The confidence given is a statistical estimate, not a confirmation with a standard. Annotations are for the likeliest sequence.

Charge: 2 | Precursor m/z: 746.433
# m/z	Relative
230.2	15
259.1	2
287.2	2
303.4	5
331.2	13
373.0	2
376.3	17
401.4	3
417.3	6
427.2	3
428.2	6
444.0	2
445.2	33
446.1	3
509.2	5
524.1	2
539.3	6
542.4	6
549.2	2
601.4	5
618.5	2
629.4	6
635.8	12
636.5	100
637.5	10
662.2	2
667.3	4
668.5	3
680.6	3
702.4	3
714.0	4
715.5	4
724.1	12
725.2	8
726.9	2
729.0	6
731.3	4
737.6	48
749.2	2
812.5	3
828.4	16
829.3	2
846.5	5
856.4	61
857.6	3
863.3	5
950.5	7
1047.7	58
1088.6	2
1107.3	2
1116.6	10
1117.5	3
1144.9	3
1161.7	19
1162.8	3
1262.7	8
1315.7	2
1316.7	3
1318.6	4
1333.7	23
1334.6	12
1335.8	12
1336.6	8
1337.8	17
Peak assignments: 376.3 y1 +K(tmt), 539.3 y2 +Y, 636.5 y3 +P, 950.5 y6 +SNL, 1047.7 y7 +P, 1161.7 y8 +N, 331.2 b1 +(tmt)-T, 445.2 b2 +N, 542.4 b3 +P, 629.4 b4 +S, 856.4 b6 +NL, 1116.6 b8 +PY, 618.5 y3-H2O, 846.5 y5-NH3, 427.2 b2-H2O, 428.2 b2-NH3, 303.4 a1, 417.3 a2, 601.4 a4, 715.5 a5, 737.6 precursor-H2O++, 446.1 b2 iso1, 637.5 y3 iso1, 857.6 b6 iso1, 1117.5 b8 iso1, 1162.8 y8 iso1
Peptide: (tmt)-TNPSNLPYK(tmt)
Certainty: almost certain
Chemical formula: C62[13C]8H112N14[15N]2O19; Theoretical neutral mass: 1490.8499 Da; Explained intensity: 67%; Backbone bonds with an ion: 7 of 8; Organism: Mus musculus

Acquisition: Species listed for the study: Homo sapiens and Mus musculus. Proteins were cut into peptides with trypsin. MS2 fragmentation method: CID. Fragment masses are of low resolution, good to about 0.5 m/z.